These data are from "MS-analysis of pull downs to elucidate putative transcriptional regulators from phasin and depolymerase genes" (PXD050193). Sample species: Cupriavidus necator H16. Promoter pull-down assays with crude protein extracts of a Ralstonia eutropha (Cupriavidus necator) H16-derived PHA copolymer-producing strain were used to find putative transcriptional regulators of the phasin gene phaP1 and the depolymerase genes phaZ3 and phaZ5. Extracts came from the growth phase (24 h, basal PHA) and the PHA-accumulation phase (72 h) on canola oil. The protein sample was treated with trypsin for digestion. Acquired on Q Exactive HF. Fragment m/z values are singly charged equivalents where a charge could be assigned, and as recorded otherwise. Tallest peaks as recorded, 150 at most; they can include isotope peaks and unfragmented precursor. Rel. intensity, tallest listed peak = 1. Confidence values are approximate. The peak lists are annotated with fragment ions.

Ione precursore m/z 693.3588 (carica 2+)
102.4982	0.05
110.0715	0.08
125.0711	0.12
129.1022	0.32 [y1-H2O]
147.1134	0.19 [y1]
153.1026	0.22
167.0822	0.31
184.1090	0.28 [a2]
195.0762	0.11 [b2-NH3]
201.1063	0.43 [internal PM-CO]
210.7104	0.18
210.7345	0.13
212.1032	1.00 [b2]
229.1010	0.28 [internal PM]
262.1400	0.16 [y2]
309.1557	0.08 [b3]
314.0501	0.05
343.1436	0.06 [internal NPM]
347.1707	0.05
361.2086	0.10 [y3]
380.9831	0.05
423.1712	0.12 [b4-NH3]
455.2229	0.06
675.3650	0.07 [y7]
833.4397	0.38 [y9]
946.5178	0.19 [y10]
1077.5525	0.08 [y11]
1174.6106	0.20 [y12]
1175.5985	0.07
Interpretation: PNPMLGTTGGVVDK
Estimated confidence: almost certain, 99%
Other possibilities: none
Modifications: none | Mass error: +0.7 ppm | Bond coverage: 8 of 13 | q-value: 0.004 | Protein match: Large ribosomal subunit protein uL24 (rplX, Q0K630) | Position in protein: 46-59